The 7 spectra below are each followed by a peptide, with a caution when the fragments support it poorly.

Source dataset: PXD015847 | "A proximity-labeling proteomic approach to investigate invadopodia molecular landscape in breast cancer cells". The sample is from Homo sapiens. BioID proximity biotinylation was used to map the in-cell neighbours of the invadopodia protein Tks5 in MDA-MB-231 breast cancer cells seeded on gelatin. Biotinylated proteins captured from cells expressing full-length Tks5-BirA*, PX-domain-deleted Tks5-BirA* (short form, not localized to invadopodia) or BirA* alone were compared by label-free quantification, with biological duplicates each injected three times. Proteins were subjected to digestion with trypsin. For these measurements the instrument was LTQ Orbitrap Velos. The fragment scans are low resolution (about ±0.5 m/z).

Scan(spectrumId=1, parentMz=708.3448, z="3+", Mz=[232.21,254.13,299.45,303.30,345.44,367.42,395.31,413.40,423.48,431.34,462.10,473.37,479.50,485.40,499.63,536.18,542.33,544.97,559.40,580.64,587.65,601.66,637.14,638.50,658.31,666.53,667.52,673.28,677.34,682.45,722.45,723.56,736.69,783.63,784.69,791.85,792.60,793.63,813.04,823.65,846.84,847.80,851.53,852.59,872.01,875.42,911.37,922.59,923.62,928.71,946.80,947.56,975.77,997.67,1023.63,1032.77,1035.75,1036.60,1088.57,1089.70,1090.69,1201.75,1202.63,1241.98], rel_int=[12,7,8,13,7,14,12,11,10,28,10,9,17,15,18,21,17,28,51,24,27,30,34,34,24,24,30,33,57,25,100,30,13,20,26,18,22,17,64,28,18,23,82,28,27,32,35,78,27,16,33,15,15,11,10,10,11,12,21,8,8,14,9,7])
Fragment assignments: 232.21 (y2); 303.30 (y3); 395.31 (b4-H2O); 413.40 (b4 or y4-H2O); 431.34 (y4); 542.33 (y5-NH3); 544.97 (b10^2); 559.40 (y5); 601.66 (b11^2); 637.14 (b12^2); 667.52 (b7-H2O); 722.45 (y6); 723.56 (y6+i); 791.85 (y14^2); 851.53 (y7); 852.59 (y7+i); 911.37 (b16^2); 922.59 (y8); 923.62 (y8+i); 928.71 (b9); 946.80 (b17^2); 1035.75 (y9); 1088.57 (b10); 1089.70 (b10+i); 1201.75 (b11); 1202.63 (b11+i)
Candidates:
- IGELKSGD(+57.02)AC(+57.02)IAEYQQAGR [0.45]
- IGELK(+57.02)SGDAC(+57.02)IAEYQQAGR [0.10]
- (+57.02)-IGELKSGDAC(+57.02)IAEYQQAGR [0.05]
- IGE(+57.02)LKSGDAC(+57.02)IAEYQQAGR [0.05]
- other [0.35]
The doubt is over which residue is modified.

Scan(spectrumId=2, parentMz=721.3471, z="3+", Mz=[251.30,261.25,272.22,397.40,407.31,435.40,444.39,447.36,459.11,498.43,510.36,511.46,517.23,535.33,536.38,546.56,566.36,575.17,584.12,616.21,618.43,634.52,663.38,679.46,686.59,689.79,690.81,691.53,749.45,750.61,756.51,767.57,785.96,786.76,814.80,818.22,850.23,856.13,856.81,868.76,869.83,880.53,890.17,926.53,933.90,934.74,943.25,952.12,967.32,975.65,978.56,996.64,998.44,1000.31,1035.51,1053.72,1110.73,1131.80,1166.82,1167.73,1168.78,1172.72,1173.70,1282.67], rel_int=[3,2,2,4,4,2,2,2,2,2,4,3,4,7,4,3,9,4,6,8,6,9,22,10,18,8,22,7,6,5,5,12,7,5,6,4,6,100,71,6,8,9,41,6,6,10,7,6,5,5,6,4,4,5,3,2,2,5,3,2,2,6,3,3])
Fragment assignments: 251.30 (a2); 397.40 (y3); 407.31 (b3); 510.36 (y4); 517.23 (b4-H2O); 535.33 (b4); 634.52 (b5); 767.57 (y6); 880.53 (y7); 952.12 (b16^2); 996.64 (b8); 1035.51 (b9-H2O); 1166.82 (y10); 1282.67 (b11)
Candidates:
- (+27.99)-HIQQVDC(+57.02)SGNDLEQLHIK [0.85]
- other [0.15]

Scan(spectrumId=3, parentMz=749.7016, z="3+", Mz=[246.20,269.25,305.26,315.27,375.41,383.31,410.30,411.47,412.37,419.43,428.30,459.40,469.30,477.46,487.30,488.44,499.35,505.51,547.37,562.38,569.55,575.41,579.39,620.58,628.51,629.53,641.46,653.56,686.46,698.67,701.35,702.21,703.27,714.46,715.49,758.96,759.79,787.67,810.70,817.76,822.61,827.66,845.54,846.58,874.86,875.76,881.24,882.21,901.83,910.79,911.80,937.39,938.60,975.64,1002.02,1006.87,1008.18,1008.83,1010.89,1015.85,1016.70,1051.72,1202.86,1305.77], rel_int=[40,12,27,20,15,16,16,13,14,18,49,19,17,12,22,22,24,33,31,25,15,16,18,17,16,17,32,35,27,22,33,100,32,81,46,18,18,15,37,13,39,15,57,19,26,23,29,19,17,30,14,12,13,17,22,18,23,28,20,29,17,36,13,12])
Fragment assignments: 315.27 (b3); 383.31 (y7^2); 410.30 (y4-H2O); 428.30 (y4); 469.30 (b5-H2O); 487.30 (b5); 499.35 (y5); 569.55 (y11^2); 620.58 (b12^2); 628.51 (y6); 653.56 (y13^2); 701.35 (b21^3); 702.21 (y14^2); 810.70 (b16^2); 822.61 (y8); 845.54 (b8); 846.58 (b8+i); 874.86 (b17^2); 881.24 (y17^2); 910.79 (b18^2); 938.60 (y18^2); 1008.83 (y10); 1010.89 (y20^2); 1015.85 (b20^2); 1305.77 (y13)
Candidates:
- K(+27.99)ASGDKETPPAEGEGHEAPIAK [0.40]
- (+27.99)-KASGDKETPPAEGEGHEAPIAK [0.20]
- KAS(+27.99)GDKETPPAEGEGHEAPIAK [0.15]
- other [0.25]
The doubt is over which residue is modified.

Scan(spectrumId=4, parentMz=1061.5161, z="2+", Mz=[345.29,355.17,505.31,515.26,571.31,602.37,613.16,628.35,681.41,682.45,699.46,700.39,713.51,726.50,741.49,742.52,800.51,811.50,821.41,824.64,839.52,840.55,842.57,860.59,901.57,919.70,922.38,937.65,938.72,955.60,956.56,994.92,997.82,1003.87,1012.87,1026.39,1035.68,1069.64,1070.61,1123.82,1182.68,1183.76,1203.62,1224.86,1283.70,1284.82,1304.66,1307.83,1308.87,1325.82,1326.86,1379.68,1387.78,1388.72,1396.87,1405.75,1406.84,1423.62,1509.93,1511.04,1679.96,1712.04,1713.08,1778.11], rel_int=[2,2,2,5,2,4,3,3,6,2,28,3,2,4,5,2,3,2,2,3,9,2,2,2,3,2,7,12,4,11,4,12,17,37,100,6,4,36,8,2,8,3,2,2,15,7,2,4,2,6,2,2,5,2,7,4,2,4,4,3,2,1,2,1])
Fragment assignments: 345.29 (y3); 505.31 (y4); 515.26 (b5-H3PO4); 602.37 (y5); 628.35 (b6-H3PO4); 681.41 (y6-H2O); 699.46 (y6); 700.39 (y6+i); 726.50 (b6); 741.49 (b7-H3PO4); 742.52 (b7-H3PO4+i); 800.51 (y7); 821.41 (b7-H2O); 839.52 (b7); 842.57 (b8-H3PO4); 901.57 (y8); 922.38 (b8-H2O); 955.60 (b9-H3PO4 or y9-NH3); 1012.87 (precursor-H3PO4^2); 1035.68 (b9-H2O); 1069.64 (y10); 1070.61 (y10+i); 1123.82 (b11-H3PO4); 1182.68 (y11); 1183.76 (y11+i); 1203.62 (b11-H2O); 1224.86 (b12-H3PO4); 1283.70 (y12); 1284.82 (y12+i); 1304.66 (b12-H2O); 1325.82 (b13-H3PO4); 1326.86 (b13-H3PO4+i); 1396.87 (y13); 1405.75 (b13-H2O); 1509.93 (y14); 1511.04 (y14+i); 1679.96 (b16-H3PO4)
Candidates:
- RSS(+79.97)SDLITLPATTPPC(+57.02)PTK [0.40]
- RS(+79.97)SSDLITLPATTPPC(+57.02)PTK [0.40]
- RSSS(+79.97)DLITLPATTPPC(+57.02)PTK [0.15]
The doubt is over which residue is modified.

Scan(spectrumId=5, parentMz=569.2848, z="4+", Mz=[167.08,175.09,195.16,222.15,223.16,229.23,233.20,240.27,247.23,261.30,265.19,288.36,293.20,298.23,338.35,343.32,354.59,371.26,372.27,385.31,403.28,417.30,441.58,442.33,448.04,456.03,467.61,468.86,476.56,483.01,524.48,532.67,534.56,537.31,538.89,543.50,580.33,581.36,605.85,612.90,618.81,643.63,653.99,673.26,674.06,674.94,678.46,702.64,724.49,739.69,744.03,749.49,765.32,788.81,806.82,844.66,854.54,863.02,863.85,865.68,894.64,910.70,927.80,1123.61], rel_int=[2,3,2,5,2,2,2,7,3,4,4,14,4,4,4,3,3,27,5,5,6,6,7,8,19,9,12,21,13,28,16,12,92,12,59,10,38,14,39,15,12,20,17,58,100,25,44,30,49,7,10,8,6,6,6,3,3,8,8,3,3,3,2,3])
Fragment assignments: none made
Candidates: unidentified

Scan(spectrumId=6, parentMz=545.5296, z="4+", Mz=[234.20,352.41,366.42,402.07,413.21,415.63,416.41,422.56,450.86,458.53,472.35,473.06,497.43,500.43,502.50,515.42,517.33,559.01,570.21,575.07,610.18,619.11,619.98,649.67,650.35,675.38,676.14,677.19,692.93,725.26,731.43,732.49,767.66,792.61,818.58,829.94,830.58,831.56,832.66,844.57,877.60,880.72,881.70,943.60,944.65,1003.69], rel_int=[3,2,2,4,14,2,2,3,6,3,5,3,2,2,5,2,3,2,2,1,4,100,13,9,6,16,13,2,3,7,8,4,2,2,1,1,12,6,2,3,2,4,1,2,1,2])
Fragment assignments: 234.20 (y2); 413.21 (y11^3); 472.35 (b8^2); 619.11 (y11^2); 649.67 (b17^3); 675.38 (y12^2); 725.26 (y13^2); 731.43 (b6); 732.49 (b6+i); 830.58 (b7); 831.56 (b7+i); 943.60 (b8); 944.65 (b8+i)
Candidates:
- C(+57.02)LKDDVVLPALHFHQGDSK [0.90]

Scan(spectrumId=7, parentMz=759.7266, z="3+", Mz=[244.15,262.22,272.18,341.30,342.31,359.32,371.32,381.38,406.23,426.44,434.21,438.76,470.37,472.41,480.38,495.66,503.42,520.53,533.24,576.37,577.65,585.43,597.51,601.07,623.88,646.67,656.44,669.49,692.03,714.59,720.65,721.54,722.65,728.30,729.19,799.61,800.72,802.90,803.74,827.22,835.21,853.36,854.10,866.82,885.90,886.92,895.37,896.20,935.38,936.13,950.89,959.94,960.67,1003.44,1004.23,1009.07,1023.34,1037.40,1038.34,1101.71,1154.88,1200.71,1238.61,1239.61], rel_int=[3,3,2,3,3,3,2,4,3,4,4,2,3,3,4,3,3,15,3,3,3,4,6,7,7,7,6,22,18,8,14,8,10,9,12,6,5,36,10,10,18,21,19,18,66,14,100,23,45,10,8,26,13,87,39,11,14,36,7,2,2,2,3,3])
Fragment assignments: 244.15 (a3); 272.18 (b3); 426.44 (y7^2); 472.41 (y4); 585.43 (y5); 601.07 (y10^2); 669.49 (y17^3); 714.59 (y6); 720.65 (y12-H2O^2); 729.19 (y12^2); 802.90 (y13^2); 866.82 (y14^2); 895.37 (y15^2); 959.94 (b17^2 or y16^2); 1003.44 (y17^2); 1101.71 (y9); 1200.71 (y10)
Candidates:
- DGVSEGQFQQ(+0.98)VLHHELLAIR [0.45]
- DGVSEGQFQ(+0.98)QVLHHELLAIR [0.40]
- DGVSEGQ(+0.98)FQQVLHHELLAIR [0.15]
The doubt is over which residue is modified.